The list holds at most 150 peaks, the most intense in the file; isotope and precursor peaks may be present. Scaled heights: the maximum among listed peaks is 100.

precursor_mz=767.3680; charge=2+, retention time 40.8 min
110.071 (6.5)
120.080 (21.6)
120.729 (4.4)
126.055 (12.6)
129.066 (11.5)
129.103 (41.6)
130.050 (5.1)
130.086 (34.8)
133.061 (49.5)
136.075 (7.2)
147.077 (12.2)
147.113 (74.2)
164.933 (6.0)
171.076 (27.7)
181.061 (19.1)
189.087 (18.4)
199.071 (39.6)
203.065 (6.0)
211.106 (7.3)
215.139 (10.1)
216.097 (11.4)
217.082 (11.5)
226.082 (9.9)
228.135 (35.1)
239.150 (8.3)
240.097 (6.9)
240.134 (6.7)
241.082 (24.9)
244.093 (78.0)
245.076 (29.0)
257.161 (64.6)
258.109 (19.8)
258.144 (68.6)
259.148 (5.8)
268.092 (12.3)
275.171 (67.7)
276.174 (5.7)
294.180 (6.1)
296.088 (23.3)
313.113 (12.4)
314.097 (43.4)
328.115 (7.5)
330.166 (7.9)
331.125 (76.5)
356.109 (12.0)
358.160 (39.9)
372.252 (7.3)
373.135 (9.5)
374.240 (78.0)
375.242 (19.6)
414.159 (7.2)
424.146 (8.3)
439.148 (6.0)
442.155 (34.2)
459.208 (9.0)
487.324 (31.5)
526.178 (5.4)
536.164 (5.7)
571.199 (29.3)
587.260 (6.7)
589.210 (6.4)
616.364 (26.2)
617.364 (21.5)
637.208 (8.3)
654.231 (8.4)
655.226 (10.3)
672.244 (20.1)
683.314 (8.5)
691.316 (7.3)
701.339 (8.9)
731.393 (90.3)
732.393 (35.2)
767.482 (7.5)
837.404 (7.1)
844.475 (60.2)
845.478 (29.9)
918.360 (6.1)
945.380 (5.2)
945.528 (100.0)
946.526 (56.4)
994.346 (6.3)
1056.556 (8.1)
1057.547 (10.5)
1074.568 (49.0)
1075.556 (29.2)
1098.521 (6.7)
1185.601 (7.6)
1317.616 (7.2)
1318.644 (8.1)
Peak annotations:
  945.528 y8
  731.393 y6
  244.093 int. DQ
  374.240 y3
  331.125 int. SDQ
  147.113 y1
  258.144 y2-NH3
  275.171 y2
  257.161 y2-H2O
  844.475 y7
  946.526 y8 M+1
  1074.568 y9
  314.097 b3-H2O
  129.103 y1-H2O
  358.160 int. LDE
  199.071 b2-H2O
  732.393 y6 M+1
  228.135 int. VQ
  130.086 y1-NH3
  442.155 b4-H2O
  487.324 y4
  845.478 y7 M+1
  571.199 b5-H2O
  245.076 int. DE
  616.364 y5
  617.364 y5 M+1
  672.244 b6-H2O
  258.109 int. QE
  375.242 y3 M+1
  189.087 a2
  313.113 int. SDQ-H2O
  217.082 b2
  216.097 int. DQ-CO
  1057.547 y9-NH3
  215.139 int. TL
  373.135 int. DQE
  459.208 int. ETLD
  1056.556 y9-H2O
  330.166 int. TLD
  1185.601 y10-NH3
  240.097 int. QE-H2O
  589.210 b5
  918.360 b8
  203.065 int. SD
  259.148 y2-NH3 M+1
  276.174 y2 M+1
Best match: ESDQETLDEIVQK
Certainty: firm
Mods: none
Monoisotopic mass: 1532.7206 Da
Error: +0.6 ppm
Explained intensity: 76%

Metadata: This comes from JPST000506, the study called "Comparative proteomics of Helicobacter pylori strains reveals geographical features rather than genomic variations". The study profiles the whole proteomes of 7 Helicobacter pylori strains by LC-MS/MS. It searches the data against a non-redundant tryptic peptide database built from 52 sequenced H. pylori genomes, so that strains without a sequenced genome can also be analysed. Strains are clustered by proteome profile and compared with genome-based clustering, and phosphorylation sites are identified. Experimental condition: organism: Helicobacter pylori. Enzyme: trypsin.